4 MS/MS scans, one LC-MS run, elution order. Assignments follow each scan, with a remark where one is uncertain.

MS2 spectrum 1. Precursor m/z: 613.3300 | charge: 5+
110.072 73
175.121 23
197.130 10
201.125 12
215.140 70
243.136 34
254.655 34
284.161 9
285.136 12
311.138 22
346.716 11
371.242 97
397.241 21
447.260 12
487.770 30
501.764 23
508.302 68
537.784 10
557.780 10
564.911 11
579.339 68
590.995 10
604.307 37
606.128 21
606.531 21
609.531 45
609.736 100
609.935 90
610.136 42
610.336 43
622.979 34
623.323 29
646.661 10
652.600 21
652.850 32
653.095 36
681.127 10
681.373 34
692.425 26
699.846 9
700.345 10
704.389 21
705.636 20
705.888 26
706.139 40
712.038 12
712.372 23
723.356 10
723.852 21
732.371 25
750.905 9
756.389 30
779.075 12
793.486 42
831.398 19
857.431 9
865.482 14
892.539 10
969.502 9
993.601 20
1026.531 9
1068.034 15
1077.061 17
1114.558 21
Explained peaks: y(1) +R (175.12) | y(3) +PV (371.24) | y(4) +H (508.30) | y(4)++ (254.66) | y(5) +A (579.34) | y(6) +L (692.43) | y(6)++ (346.72) | y(7)++ +T (397.24) | y(8) +V (892.54) | y(9) +T (993.60) | y(13)++ (704.39) | y(25)^5 (564.91) | b(2) +EL (243.14) | b(8)-H2O++ (501.76) | b(13)-H2O++ (750.91) | b(18)-H2O++ (1026.53) | b(19)-H2O++ (1077.06) | a(2) (215.14) | parent-H2O^5 (609.74) | parent-NH3^5 (609.94) | int(PV) (197.13) | int(SL) (201.13) | imm H (110.07) | parent-NH3^5 isotope (610.14) | parent-NH3^5 2nd isotope (610.34)
Top candidate: ELVLHYQHASLVQHN[+0.9840]DALTVTLAHPVR (75%); else ELVLHYQ[+0.9840]HASLVQHNDALTVTLAHPVR (5%); else ELVLHYQHASLVQ[+0.9840]HNDALTVTLAHPVR (5%)
The doubt is over which residue is modified.
Source protein: Phosphatidylinositol 3-kinase regulatory subunit beta (PIK3R2, O00459)

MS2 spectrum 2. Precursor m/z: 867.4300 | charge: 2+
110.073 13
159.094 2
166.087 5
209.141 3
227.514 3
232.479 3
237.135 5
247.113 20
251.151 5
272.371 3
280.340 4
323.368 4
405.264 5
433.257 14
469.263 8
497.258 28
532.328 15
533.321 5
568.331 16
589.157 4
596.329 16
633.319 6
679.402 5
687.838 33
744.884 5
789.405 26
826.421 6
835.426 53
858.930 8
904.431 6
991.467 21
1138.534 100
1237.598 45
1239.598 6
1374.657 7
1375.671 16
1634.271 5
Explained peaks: y(5) (633.32) | y(7) +GV (789.41) | y(8) +D (904.43) | y(9) +S (991.47) | y(10) +F (1138.53) | y(11) +V (1237.60) | y(12) +H (1374.66) | y(12)++ (687.84) | b(2) +VM[+15.9949] (247.11) | b(4) +IH (497.26) | b(5) +V (596.33) | b(4)-CH4SO (433.26) | b(5)-CH4SO (532.33) | b(6)-CH4SO (679.40) | a(4) (469.26) | a(5) (568.33) | parent-CH4SO++ (835.43) | int(HV-CO) (209.14) | int(HV) (237.14) | int(IH) (251.15) | imm H (110.07) | imm W (159.09)
Top candidate: VM[+15.9949]IHVFSDGVTNWGR (99%)
Chemical formula: C77H116N22O22S
Source protein: Induced myeloid leukemia cell differentiation protein Mcl-1 (MCL1, Q07820)
Order not fixed by the main ion series: V1-M2, G9-V10, T11-R15

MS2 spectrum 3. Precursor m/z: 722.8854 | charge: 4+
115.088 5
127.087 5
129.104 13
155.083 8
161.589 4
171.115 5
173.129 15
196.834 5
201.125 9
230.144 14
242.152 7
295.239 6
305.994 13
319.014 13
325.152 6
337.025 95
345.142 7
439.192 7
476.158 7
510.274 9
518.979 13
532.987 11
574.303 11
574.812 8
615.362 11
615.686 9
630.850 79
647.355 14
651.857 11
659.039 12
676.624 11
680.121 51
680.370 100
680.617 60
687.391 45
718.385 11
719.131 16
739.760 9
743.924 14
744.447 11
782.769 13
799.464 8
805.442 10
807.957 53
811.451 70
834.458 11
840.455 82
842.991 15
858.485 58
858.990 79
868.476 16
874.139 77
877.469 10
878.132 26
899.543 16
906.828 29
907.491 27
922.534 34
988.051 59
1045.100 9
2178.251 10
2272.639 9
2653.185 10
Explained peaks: y(4)++ (230.14) | y(5) +D (574.30) | y(9)++ (510.27) | y(11)++ +LQ (630.85) | y(12)++ +L (687.39) | y(13)++ +L (743.92) | y(15)++ +GA (807.96) | y(16)++ +T (858.49) | y(17)++ +K (922.53) | y(17)+++ (615.36) | y(18)++ +M (988.05) | y(18)+++ (659.04) | y(22)+++ (811.45) | y(23)+++ +S (840.46) | y(24)+++ +T (874.14) | y(25)++++ +P (680.12) | b(6)-H2O (439.19) | parent-H2O++++ (718.39) | int(GP-CO) (127.09) | int(GP) (155.08) | int(QI) (242.15) | int(SEQ) (345.14) | y(25)++++ isotope (680.37) | y(25)++++ 2nd isotope (680.62) | y(16)++ isotope (858.99)
Top candidate: GGGPTSSEQIMKTGALLLQGFIQDRAGR (90%)
Chemical formula: C123H206N38O40S
Source protein: Apoptosis regulator BAX (BAX, Q07812)
Order not fixed by the main ion series: S7-I10, G14-A15, L18-Q19, G20-Q23, R25-R28

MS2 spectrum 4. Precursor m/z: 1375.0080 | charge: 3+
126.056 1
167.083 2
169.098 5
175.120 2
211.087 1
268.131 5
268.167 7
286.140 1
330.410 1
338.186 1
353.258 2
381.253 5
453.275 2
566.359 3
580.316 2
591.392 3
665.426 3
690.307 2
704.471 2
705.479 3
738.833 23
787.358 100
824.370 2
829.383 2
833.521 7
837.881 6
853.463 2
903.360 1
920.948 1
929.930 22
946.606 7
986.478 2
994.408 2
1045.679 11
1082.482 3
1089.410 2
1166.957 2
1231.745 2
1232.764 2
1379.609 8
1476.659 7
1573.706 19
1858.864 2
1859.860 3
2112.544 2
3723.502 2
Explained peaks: y(1) +R (175.12) | y(2) +Y (338.19) | y(4) +EL (580.32) | y(6) +ED (824.37) | y(8) +EE (1082.48) | y(11) +PAE (1379.61) | y(11)++ (690.31) | y(12) +P (1476.66) | y(12)++ (738.83) | y(13) +P (1573.71) | y(13)++ (787.36) | y(14)++ +T (837.88) | y(16) +PS (1858.86) | y(16)++ (929.93) | y(17)++ +L (986.48) | b(2) +PA (169.10) | b(3) +V (268.17) | b(4) +L (381.25) | b(6) +PL (591.39) | b(7) +L (704.47) | b(8) +E (833.52) | b(9) +L (946.61) | b(10) +V (1045.68) | b(12) +GE (1231.75) | y(14)-NH3++ (829.38) | a(4) (353.26) | int(VGE-H2O) (268.13) | int(VGE) (286.14) | int(PLLE) (453.28) | int(PLLEL) (566.36) | int(PLLELV) (665.43) | y(16) isotope (1859.86)
Top candidate: PAVLPLLELVGESGNNTSTDGSLPSTPPPAEEEEDELYR (99%)
Chemical formula: C178H280N44O68
Source protein: Induced myeloid leukemia cell differentiation protein Mcl-1 (MCL1, Q07820)
Order not fixed by the main ion series: P1-A2, P5-L6, G11-E12, S13-S22, P24-S25, P29-E31, E34-D35, E36-L37

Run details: The sample was obtained from Homo sapiens. Protease used: trypsin. The spectra were recorded with HCD fragmentation.